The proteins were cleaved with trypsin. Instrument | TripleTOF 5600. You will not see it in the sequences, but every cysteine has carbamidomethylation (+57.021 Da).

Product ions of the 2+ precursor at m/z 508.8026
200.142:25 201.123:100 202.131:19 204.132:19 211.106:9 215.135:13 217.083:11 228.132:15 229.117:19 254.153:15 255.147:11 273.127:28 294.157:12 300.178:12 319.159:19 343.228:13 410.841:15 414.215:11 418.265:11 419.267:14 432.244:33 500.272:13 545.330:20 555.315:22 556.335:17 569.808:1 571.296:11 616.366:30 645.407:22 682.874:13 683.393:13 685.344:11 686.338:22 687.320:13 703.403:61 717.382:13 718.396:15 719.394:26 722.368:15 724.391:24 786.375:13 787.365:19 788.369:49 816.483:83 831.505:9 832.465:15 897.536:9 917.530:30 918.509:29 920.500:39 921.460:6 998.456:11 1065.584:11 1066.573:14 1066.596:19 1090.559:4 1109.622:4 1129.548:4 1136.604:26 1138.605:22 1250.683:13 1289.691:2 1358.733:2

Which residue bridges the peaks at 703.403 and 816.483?
gap=113.080; residue=leucine or isoleucine (L/I); residue mass=113.084

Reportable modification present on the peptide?
The answer is no.

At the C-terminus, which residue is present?
Lysine [K].

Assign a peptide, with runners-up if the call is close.
VTLSALIDGK (99%)

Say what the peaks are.
201.12 b2, 816.48 y8, 703.40 y7, 432.24 y4, 616.37 y6, 917.53 y9, 545.33 y5, 204.13 y2, 319.16 y3, 300.18 y6-NH3²⁺

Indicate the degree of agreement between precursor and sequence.
Against the calculated m/z of 508.8030, the error is -0.7 ppm.

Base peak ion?
The peak at m/z 201.123 comes from b2, that is, the first 2 residues (VT), charge 1+.

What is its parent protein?
Non-selective voltage-gated ion channel VDAC3 (GSONMT00015988001, A0A060X5P3), residues 373 to 382; number of other genes with the same peptide: 4.

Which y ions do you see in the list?
y2, y3, y4, y5, y6, y7, y8 and y9.